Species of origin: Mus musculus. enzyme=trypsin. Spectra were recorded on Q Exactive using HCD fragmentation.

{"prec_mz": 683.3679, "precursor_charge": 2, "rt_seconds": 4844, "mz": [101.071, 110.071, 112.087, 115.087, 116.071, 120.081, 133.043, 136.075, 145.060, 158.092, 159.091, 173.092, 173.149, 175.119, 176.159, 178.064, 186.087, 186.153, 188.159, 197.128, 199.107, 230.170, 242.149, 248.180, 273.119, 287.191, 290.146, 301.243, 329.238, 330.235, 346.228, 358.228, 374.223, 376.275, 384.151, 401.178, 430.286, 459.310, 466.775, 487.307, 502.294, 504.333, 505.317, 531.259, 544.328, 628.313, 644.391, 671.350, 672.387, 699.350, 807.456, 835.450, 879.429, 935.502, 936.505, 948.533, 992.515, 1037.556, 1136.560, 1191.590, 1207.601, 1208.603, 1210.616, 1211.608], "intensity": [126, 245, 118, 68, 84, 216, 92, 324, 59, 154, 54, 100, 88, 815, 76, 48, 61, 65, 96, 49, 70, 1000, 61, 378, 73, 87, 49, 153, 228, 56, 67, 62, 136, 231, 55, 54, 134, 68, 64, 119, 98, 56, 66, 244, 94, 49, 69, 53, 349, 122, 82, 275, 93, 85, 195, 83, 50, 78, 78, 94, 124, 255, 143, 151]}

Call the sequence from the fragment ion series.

With a charge of 2+, the precursor at m/z 683.3679 amounts to 1364.721 Da as a neutral molecule.

y series, read from the C-terminus, beginning at water plus a proton (19.018):
y1 175.119: +156.101 = R
y2 290.146: +115.027 = D
y ion 879.429: +589.283 = residues left unassigned
y ion 992.515: +113.086 = L/I
Last y ion to MH+: 373.21 = a gap that may be G + S, after taking off the terminal +229.16 (this step gives no order)

We read the b series from the N-terminus, starting from a proton (1.007):
b1 287.191: +286.184 = G with the terminal +229.16
b2 374.223: +87.032 = S
b3 487.307: +113.084 = L/I
b4 544.328: +57.021 = G
b5 672.387: +128.059 = Q
b6 835.450: +163.063 = Y
b7 948.533: +113.083 = L/I
Whole peptide (MH+, less water) minus the last b ion: 399.18 = residues left unassigned

The complement of y 290.146 lies 128.06 from b 948.533: Q

Peptide match (+229.16)-GSIGQYIQDR; calc. mass 1364.725 Da. The mass differences alone cannot distinguish L from I.

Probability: 0.99
Peaks accounted for:
* 101.071 = imm. Q
* 112.087 = imm. R-NH3
* 136.075 = imm. Y
* 158.092 = y1-NH3
* 175.119 = y1
* 230.170 = cleaved tag
* 273.119 = y2-NH3
* 287.191 = b1
* 290.146 = y2
* 346.228 = a2
* 374.223 = b2
* 401.178 = y3-NH3
* 459.310 = a3
* 487.307 = b3
* 544.328 = b4
* 644.391 = a5
* 672.387 = b5
* 807.456 = a6
* 835.450 = b6
* 879.429 = y7
* 948.533 = b7
* 992.515 = y8